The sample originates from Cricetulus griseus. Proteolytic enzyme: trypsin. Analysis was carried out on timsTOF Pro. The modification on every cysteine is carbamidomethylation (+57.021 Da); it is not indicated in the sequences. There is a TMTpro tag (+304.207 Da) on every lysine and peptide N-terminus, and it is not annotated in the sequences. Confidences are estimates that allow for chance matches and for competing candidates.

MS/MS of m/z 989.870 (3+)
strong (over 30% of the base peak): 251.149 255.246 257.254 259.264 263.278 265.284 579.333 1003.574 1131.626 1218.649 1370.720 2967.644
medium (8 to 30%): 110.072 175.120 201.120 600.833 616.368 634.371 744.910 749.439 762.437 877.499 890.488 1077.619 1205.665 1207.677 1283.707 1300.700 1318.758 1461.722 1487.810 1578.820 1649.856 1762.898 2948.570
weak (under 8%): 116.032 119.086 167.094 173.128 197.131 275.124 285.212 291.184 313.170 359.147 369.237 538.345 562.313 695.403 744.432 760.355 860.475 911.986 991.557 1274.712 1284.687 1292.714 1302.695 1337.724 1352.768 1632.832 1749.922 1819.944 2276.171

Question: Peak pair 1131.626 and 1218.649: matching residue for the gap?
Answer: A gap of 87.023 fits serine (S), residue mass 87.032.

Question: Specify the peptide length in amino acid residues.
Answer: Residues: 25.

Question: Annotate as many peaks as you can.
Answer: 175.120 is y1, 579.333 is y5, 749.439 is y7, 877.499 is y8, 1077.619 is y10, 1205.665 is y12, 1318.758 is y13, 695.403 is y14++, 1749.922 is y17, 1274.712 is y24++, 634.371 is b3, 762.437 is b4, 890.488 is b5, 1003.574 is b6, 1131.626 is b7, 1218.649 is b8, 1578.820 is b11, 1649.856 is b12, 1762.898 is b13, 1819.944 is b14, 2276.171 is b19, 562.313 is y5-NH3, 860.475 is y8-NH3, 616.368 is b3-H2O, 744.432 is b4-H2O, 1302.695 is b9-NH3, 1461.722 is b10-H2O, 1632.832 is b12-NH3, 251.149 is internal HI, 110.072 is imm(H)

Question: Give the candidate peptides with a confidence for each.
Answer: DITQQLQSTCVALGASIQGLPGHIR
Estimated confidence: near certain, 99%
Alternative assignments: -

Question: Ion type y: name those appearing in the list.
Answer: y1, y5, y7, y8, y10, y12, y13, y14, y17 and y24.

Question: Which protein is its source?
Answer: Perilipin (H671_5g15172, A0A061I1Y6), residues 362 to 386 (shared; other genes: 2).

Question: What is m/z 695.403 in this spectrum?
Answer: The ion observed at m/z 695.403 is y14++. It represents the last 14 residues (ALGASIQGLPGHIR), charge 2+.

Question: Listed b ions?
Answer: b3, b4, b5, b6, b7, b8, b11, b12, b13, b14 and b19.